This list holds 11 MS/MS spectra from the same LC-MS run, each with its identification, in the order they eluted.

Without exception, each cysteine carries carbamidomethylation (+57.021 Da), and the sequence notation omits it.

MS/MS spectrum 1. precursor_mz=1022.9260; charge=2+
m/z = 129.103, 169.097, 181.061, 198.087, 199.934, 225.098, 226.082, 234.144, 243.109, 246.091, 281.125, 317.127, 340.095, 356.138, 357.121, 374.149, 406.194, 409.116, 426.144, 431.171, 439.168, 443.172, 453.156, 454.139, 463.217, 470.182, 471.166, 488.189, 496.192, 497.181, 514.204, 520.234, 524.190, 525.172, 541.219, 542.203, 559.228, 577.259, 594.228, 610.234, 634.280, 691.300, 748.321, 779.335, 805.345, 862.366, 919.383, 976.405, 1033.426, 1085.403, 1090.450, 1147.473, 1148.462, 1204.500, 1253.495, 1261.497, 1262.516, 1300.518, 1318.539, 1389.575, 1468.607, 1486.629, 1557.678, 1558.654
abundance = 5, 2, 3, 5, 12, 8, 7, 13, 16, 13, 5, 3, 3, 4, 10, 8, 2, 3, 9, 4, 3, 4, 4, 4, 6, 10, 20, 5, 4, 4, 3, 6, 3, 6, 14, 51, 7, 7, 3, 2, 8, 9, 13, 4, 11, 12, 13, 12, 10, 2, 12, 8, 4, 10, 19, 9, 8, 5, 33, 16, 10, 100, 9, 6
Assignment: QNMNAPAGGGGGGGGGGGGGGGGGDSK, probability 99%
Molecular formula: C76H121N31O34S
Precursor error: -1.9 ppm
Backbone bonds with an ion: 22 of 26
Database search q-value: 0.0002
What each peak is: 234.144 y2+, 406.194 y4+, 463.217 y5+, 520.234 y6+, 577.259 y7+, 634.280 y8+, 691.300 y9+, 748.321 y10+, 805.345 y11+, 862.366 y12+, 919.383 y13+, 976.405 y14+, 1033.426 y15+, 1090.450 y16+, 1147.473 y17+, 1204.500 y18+, 1318.539 y20+, 1389.575 y21+, 1486.629 y22+, 1557.678 y23+, 779.335 y23++, 243.109 b2+, 374.149 b3+, 488.189 b4+, 559.228 b5+, 1468.607 b20+, 129.103 y1-H2O+, 1300.518 y20-H2O+, 225.098 b2-H2O+, 226.082 b2-NH3+, 356.138 b3-H2O+, 357.121 b3-NH3+, 470.182 b4-H2O+, 471.166 b4-NH3+, 541.219 b5-H2O+, 542.203 b5-NH3+, 169.097 internal-AP, 246.091 internal-NM, 317.127 internal-MNA, 431.171 internal-NMNA

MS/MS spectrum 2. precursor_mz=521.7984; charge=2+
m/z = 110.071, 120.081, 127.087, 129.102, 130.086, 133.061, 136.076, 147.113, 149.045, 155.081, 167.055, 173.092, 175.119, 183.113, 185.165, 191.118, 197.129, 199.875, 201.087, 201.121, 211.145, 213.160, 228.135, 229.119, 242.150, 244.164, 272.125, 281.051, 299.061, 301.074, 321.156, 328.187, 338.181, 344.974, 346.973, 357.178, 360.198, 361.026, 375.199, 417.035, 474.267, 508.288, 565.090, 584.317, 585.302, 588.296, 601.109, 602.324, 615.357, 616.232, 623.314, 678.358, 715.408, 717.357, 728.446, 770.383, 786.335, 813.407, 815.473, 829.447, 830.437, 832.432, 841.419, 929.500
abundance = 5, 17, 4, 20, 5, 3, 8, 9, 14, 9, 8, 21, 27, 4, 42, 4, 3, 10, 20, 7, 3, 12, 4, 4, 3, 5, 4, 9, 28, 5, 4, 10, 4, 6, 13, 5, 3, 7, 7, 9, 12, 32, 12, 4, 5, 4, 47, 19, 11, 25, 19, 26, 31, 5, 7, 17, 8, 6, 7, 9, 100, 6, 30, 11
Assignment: LVDLQVAER, probability 99%
Molecular formula: C45H79N13O15
Precursor error: +0.4 ppm
Backbone bonds with an ion: 7 of 8
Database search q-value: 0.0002
What each peak is: 175.119 y1+, 375.199 y3+, 474.267 y4+, 602.324 y5+, 715.408 y6+, 830.437 y7+, 929.500 y8+, 213.160 b2+, 328.187 b3+, 584.317 y5-H2O+, 585.302 y5-NH3+, 813.407 y7-NH3+, 185.165 a2+, 357.178 internal-DLQ

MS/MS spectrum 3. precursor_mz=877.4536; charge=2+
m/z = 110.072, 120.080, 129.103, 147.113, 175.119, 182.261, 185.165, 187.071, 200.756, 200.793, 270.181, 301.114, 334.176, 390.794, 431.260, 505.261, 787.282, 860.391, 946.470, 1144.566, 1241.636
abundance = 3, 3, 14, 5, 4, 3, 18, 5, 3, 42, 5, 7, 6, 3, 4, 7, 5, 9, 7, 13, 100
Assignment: VIGENPPTAEQLEQTK, probability 90%
Molecular formula: C75H124N20O28
Precursor error: +1.9 ppm
Backbone bonds with an ion: 5 of 15
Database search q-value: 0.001
What each peak is: 147.113 y1+, 505.261 y4+, 946.470 y8+, 1241.636 y11+, 270.181 b3+, 129.103 y1-H2O+, 185.165 a2+, 187.071 internal-GE, 301.114 internal-GEN

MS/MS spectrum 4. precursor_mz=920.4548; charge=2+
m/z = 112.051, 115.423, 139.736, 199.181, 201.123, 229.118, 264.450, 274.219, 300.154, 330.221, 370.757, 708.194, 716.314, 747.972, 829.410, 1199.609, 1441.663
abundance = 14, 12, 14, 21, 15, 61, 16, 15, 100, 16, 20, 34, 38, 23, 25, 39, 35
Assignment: VEAVNQAEGIIHDTESK, probability 90%
Molecular formula: C77H126N22O30
Precursor error: -3.2 ppm
Backbone bonds with an ion: 6 of 16
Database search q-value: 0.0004
What each peak is: 716.314 y6+, 829.410 y7+, 1199.609 y11+, 1441.663 y13+, 229.118 b2+, 300.154 b3+, 201.123 a2+

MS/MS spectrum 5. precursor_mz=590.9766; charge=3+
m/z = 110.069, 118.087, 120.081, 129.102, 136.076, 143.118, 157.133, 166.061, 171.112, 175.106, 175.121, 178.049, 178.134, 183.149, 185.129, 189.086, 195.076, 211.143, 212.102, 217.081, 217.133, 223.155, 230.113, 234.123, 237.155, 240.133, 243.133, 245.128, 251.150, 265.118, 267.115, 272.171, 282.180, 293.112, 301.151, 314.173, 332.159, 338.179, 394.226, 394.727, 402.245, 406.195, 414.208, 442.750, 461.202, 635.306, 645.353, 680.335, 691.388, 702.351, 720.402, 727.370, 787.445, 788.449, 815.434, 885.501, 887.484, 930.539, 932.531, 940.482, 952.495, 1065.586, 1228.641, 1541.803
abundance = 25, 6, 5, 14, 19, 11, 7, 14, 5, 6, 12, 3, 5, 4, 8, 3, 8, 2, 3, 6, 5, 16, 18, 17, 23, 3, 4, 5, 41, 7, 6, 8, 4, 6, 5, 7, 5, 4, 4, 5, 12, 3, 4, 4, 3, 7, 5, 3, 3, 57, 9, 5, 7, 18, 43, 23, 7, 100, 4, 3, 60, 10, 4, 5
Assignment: TQALEYLHIGQDNIR, probability 99%
Molecular formula: C77H123N23O25
Precursor error: +1.1 ppm
Backbone bonds with an ion: 9 of 14
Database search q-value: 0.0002
What each peak is: 175.121 y1+, 402.245 y3+, 702.351 y6+, 815.434 y7+, 952.495 y8+, 1065.586 y9+, 1228.641 y10+, 1541.803 y13+, 230.113 b2+, 301.151 b3+, 727.370 y12-NH3++, 212.102 b2-H2O+, 314.173 internal-ALE, 406.195 internal-LEY, 110.069 immonium H, 136.076 immonium Y

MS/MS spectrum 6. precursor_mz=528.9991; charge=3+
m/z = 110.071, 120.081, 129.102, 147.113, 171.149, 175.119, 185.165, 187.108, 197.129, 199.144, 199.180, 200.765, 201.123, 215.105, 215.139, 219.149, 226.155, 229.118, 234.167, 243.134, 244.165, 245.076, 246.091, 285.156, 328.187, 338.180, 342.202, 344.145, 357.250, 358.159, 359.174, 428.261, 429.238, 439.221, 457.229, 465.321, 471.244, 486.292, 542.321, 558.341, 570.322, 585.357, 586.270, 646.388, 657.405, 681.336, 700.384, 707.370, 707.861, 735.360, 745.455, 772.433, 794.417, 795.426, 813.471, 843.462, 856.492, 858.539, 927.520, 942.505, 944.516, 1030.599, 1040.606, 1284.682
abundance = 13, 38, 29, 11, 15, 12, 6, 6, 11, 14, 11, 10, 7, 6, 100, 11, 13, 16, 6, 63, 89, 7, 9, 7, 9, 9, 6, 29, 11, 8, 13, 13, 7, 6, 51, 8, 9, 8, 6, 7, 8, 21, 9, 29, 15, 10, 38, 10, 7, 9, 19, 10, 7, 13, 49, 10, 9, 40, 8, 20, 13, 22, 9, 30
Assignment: IIVTKPLYVALAQR, probability 90%
Molecular formula: C75H129N19O18
Precursor error: -0.5 ppm
Backbone bonds with an ion: 4 of 13
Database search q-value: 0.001
What each peak is: 175.119 y1+, 558.341 y5+, 657.405 y6+, 1030.599 y9+, 199.180 a2+

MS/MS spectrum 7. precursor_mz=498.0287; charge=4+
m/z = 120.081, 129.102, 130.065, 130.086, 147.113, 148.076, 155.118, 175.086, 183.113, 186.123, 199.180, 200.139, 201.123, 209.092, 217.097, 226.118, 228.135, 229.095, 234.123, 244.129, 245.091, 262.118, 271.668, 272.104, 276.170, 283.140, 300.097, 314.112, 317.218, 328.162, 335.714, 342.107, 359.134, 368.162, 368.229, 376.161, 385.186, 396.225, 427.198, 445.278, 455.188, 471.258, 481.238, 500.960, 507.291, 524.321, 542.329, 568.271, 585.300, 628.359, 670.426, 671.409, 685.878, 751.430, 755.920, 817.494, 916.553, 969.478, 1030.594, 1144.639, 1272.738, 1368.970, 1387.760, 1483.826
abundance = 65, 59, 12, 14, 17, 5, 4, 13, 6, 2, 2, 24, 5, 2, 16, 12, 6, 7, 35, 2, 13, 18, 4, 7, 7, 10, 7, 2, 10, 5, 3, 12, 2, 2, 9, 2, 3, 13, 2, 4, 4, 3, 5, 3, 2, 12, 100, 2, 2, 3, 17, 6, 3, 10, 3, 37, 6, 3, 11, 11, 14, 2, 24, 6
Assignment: NFNILDKNNVFKPQGIK, probability 99%
Molecular formula: C91H145N25O25
Precursor error: +0.7 ppm
Backbone bonds with an ion: 14 of 16
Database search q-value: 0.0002
What each peak is: 147.113 y1+, 317.218 y3+, 445.278 y4+, 542.329 y5+, 271.668 y5++, 670.426 y6+, 335.714 y6++, 817.494 y7+, 916.553 y8+, 1030.594 y9+, 1144.639 y10+, 1272.738 y11+, 1387.760 y12+, 500.960 y13+++, 262.118 b2+, 376.161 b3+, 129.102 y1-H2O+, 130.086 y1-NH3+, 507.291 y9-NH3++, 628.359 y11-NH3++, 685.878 y12-NH3++, 1483.826 y13-NH3+, 245.091 b2-NH3+, 359.134 b3-NH3+, 585.300 b5-NH3+, 234.123 a2+, 200.139 internal-NI-CO, 226.118 internal-PQ, 228.135 internal-NI, 229.095 internal-NN, 244.129 internal-DK, 276.170 internal-FK, 283.140 internal-PQG, 328.162 internal-NNV, 396.225 internal-PQGI, 471.258 internal-LDKN, 120.081 immonium F

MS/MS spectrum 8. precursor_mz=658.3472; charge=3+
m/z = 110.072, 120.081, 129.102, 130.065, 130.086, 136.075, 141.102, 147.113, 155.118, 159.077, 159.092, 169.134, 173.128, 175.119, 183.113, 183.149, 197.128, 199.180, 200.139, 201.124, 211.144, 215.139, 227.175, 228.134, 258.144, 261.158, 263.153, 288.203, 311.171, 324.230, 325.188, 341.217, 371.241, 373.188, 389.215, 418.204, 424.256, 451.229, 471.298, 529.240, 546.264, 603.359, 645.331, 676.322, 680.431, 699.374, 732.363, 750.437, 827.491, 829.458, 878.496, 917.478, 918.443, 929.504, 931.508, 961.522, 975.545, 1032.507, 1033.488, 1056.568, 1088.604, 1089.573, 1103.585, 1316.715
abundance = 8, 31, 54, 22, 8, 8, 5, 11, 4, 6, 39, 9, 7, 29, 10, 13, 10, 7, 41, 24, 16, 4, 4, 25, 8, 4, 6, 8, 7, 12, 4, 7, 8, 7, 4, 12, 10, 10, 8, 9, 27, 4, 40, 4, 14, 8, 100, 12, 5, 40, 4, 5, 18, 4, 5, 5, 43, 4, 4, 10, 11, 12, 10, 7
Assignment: DLKPLLFNNWSVQQDR, probability 99%
Molecular formula: C89H137N25O26
Precursor error: +1.6 ppm
Backbone bonds with an ion: 8 of 15
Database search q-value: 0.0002
What each peak is: 175.119 y1+, 418.204 y3+, 546.264 y4+, 645.331 y5+, 732.363 y6+, 918.443 y7+, 929.504 y15++, 680.431 b6+, 529.240 y4-NH3+, 201.124 a2+, 324.230 internal-PLL, 373.188 internal-WSV, 471.298 internal-PLLF, 120.081 immonium F, 159.092 immonium W

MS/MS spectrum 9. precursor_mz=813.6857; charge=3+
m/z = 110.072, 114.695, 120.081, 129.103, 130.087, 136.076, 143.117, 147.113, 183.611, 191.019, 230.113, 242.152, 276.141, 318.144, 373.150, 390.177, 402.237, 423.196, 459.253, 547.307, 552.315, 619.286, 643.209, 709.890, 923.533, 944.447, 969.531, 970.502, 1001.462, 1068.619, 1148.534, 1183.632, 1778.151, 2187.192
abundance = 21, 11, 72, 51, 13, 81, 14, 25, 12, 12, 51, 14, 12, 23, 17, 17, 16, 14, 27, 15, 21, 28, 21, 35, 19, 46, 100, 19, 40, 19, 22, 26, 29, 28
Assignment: DMHGDSPYQIM[+15.9949]FGPDICGPGTK, probability 85%
Molecular formula: C104H155N27O35S3
Precursor error: +0.5 ppm
Backbone bonds with an ion: 8 of 21
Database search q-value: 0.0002
What each peak is: 147.113 y1+, 402.237 y4+, 459.253 y5+, 619.286 y6+, 944.447 y9+, 1001.462 y10+, 1148.534 y11+, 643.209 b6+, 129.103 y1-H2O+, 130.087 y1-NH3+, 110.072 immonium H, 120.081 immonium F, 136.076 immonium Y

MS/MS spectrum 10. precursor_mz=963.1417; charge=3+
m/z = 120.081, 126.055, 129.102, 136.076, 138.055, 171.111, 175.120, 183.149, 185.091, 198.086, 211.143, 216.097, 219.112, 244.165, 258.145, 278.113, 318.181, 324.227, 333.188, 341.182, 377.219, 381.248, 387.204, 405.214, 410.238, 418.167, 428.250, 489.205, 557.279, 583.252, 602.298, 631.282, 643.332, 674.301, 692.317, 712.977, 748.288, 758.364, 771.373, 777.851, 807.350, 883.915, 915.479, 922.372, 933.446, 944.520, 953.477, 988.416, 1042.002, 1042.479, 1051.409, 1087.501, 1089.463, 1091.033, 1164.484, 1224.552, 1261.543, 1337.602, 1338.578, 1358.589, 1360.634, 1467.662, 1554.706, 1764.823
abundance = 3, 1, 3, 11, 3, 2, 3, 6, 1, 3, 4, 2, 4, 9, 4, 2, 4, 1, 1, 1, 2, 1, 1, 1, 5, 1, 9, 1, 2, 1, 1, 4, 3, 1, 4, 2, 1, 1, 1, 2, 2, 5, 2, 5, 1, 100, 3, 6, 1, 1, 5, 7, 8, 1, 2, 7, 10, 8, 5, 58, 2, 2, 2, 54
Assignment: IGYNTASVAFVPISGWHGDNMLEPSPK, probability 90%
Molecular formula: C131H195N33O39S
Precursor error: +0.8 ppm
Backbone bonds with an ion: 10 of 26
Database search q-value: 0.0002
What each peak is: 244.165 y2+, 428.250 y4+, 557.279 y5+, 1087.501 y10+, 1224.552 y11+, 1467.662 y13+, 1554.706 y14+, 777.851 y14++, 1764.823 y16+, 1091.033 y20++, 171.111 b2+, 129.102 y1-H2O+, 410.238 y4-H2O+, 602.298 b6-H2O+, 258.145 internal-ASV, 318.181 internal-VAF, 405.214 internal-SVAF, 120.081 immonium F, 136.076 immonium Y

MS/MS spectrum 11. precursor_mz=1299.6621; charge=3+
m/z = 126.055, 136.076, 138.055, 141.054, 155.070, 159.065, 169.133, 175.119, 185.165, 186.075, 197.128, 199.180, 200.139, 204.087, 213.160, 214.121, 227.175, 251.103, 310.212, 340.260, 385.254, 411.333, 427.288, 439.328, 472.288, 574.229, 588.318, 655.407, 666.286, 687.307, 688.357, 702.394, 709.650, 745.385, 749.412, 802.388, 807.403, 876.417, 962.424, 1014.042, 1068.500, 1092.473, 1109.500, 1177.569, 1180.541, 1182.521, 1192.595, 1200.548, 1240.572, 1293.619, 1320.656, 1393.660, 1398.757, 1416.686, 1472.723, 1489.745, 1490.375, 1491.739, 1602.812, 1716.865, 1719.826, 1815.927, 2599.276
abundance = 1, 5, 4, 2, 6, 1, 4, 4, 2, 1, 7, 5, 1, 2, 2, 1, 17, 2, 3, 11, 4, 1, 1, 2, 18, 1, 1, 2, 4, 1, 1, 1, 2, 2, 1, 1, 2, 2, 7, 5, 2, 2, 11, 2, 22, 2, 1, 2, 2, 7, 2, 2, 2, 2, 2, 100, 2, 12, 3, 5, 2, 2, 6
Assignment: LLIVTDPSTDHQPITEASYVNIPVIAFCNTDSPLR, probability 99%
Molecular formula: C173H274N44O56S
Precursor error: -0.5 ppm
Backbone bonds with an ion: 17 of 34
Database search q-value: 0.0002
What each peak is: 175.119 y1+, 385.254 y3+, 472.288 y4+, 688.357 y6+, 962.424 y8+, 1109.500 y9+, 1180.541 y10+, 1293.619 y11+, 1489.745 y13+, 745.385 y13++, 1602.812 y14+, 1716.865 y15+, 1815.927 y16+, 227.175 b2+, 340.260 b3+, 439.328 b4+, 655.407 b6+, 1320.656 b12+, 1092.473 y9-NH3+, 1472.723 y13-NH3+, 199.180 a2+, 411.333 a4+, 169.133 internal-PV-CO, 185.165 internal-IV-CO, 197.128 internal-PV, 213.160 internal-IV, 251.103 internal-SY, 310.212 internal-IPV, 427.288 internal-LIVT, 666.286 internal-PSTDHQ, 136.076 immonium Y

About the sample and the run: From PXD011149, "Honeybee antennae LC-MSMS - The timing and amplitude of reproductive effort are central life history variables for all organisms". This one is from Apis mellifera. Protease: trypsin. The instrument was Q Exactive.